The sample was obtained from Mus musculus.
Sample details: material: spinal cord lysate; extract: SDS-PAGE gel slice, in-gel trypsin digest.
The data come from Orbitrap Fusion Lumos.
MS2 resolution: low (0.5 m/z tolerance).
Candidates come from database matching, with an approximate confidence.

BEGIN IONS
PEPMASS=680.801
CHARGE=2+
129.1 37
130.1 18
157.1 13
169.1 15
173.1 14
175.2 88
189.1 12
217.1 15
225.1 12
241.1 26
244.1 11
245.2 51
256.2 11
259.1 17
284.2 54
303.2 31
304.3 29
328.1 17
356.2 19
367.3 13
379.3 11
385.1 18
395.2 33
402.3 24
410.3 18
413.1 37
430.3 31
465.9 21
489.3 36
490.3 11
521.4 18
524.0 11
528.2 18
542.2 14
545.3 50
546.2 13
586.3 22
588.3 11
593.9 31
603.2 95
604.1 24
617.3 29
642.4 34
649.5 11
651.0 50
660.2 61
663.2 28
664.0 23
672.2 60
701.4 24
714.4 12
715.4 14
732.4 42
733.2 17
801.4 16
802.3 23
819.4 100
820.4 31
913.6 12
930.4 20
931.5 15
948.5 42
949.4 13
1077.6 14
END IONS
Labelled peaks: 175.2 y1+, 303.2 y2+, 402.3 y3+, 489.3 y4+, 732.4 y6+, 819.4 y7+, 410.3 y7++, 948.5 y8+, 1077.6 y9+, 169.1 b2+, 284.2 b3+, 413.1 b4+, 542.2 b5+, 593.9 b11++, 157.1 y1-H2O+, 586.3 y5-NH3+, 714.4 y6-H2O+, 715.4 y6-NH3+, 395.2 b4-H2O+, 256.2 a3+, 385.1 a4+, 672.2 precursor-H2O++, 490.3 y4+ M+1, 733.2 y6+ M+1, 820.4 y7+ M+1, 949.4 y8+ M+1
Peptide call: (-nh3)-QGDEESENSVKR
Confidence: 0.99
Molecular formula: C53H85N17O25 | Calculated monoisotopic mass: 1359.5903 Da | From protein: Adenylate cyclase type 9 (Adcy9, P51830) | Position in protein: 349-360 | Protein's organism: Mus musculus